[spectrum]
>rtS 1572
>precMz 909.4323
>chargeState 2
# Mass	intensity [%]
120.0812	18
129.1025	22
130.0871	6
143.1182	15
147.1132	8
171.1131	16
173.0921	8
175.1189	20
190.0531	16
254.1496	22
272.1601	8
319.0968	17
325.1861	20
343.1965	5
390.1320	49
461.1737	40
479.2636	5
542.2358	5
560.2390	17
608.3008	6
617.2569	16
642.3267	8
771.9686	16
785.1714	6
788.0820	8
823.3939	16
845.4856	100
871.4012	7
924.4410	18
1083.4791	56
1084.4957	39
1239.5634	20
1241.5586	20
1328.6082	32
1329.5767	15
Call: AVTAFSSTETGSAEQGFK (firm, 99%)
Formula: C78H120N20O30
Calculated mass: 1816.8479 Da
Error: +1.2 ppm
Explained intensity: 34%
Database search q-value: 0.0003
Protein's organism: Homo sapiens
Residues whose order the peaks leave open: A1-V2, S7-E9, G11-A13, Q15-F17
Annotation:
120.0812 → F immonium
129.1025 → y1-H2O
130.0871 → y1-NH3
143.1182 → a2
147.1132 → y1
171.1131 → b2
254.1496 → b3-H2O
272.1601 → b3
325.1861 → b4-H2O
343.1965 → b4
479.2636 → y4
608.3008 → y5
823.3939 → y8
924.4410 → y9
1241.5586 → y12
1328.6082 → y13

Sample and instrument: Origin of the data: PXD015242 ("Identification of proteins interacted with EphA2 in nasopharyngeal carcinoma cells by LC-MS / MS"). Sample from Homo sapiens. Sample conditions: strain: 5-8F nasopharyngeal carcinoma cell line; material: cell lysate; health: nasopharyngeal carcinoma; extract: anti-EphA2 co-immunoprecipitate, SDS-PAGE in-gel tryptic digest. Proteins were digested with trypsin. Instrument: Q Exactive; fragmentation: HCD.